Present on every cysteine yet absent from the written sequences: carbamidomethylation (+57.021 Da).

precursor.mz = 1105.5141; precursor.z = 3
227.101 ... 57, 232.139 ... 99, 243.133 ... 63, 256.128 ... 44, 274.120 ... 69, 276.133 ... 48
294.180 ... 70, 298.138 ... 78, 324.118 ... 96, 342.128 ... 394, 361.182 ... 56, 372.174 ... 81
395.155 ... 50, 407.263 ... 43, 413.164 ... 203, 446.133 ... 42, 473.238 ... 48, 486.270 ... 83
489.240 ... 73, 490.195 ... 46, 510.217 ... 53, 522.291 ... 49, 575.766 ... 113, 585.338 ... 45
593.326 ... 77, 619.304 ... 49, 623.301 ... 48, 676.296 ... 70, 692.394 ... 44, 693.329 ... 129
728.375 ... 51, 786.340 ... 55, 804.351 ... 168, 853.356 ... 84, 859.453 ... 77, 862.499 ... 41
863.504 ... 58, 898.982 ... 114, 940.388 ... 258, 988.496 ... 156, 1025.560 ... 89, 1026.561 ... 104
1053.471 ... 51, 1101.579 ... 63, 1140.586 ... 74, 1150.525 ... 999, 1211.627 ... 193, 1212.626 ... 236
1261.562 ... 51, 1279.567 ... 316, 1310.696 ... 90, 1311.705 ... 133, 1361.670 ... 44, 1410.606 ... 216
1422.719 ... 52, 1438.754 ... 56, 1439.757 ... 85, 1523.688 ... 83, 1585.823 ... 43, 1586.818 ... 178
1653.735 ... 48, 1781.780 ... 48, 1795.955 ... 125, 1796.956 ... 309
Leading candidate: LCSESVQPYLGSVLEELMEPISCGFQEGR (prob. 99%)
Modified residues: only the fixed ones
Calculated monoisotopic mass: 3313.5305 Da
Precursor error: -3.0 ppm
Protein match: Niban apoptosis regulator 1a (niban1a, A0A671URX7)
Position in protein: 336-364
Observed mass: 3313.520 Da
Stretches of unproven order: L1-C2, S3-E4, S5-V6, P8-L14, G24-F25, G28-R29
Interpreted peaks: 227.10 [internal-EP]; 232.14 [y2]; 243.13 [internal-LE]; 274.12 [b2]; 276.13 [internal-FQ]; 361.18 [y3]; 372.17 [internal-LEE]; 489.24 [y4]; 490.20 [b4]; 575.77 [y10²⁺]; 676.30 [b6]; 693.33 [y6]; 786.34 [b7-H2O]; 804.35 [b7]; 853.36 [y7]; 940.39 [y8]; 1053.47 [y9]; 1150.53 [y10]; 1261.56 [y11-H2O]; 1279.57 [y11]; 1410.61 [y12]; 1523.69 [y13]; 1781.78 [y15]
Probably co-isolated: DPEAPIFQVADYGLVADLFK, charge 2, m/z 1104.57; its peaks: 294.18 [y2]; 342.13 [b3]; 407.26 [y3]; 413.16 [b4]; 510.22 [b5]; 522.29 [y4]; 593.33 [y5]; 623.30 [b6]; 692.39 [y6]; 862.50 [y8]; 1025.56 [y9]; 1140.59 [y10]; 1211.63 [y11]; 1310.70 [y12]; 1438.75 [y13]; 1585.82 [y14]; 1795.96 [y16]

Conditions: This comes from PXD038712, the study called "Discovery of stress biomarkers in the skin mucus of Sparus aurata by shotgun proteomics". Sample from Sparus aurata. Sample conditions: material: skin mucus; treatment: hypoxia. Digestion of the proteins employed trypsin. MS/MS acquired on Q Exactive.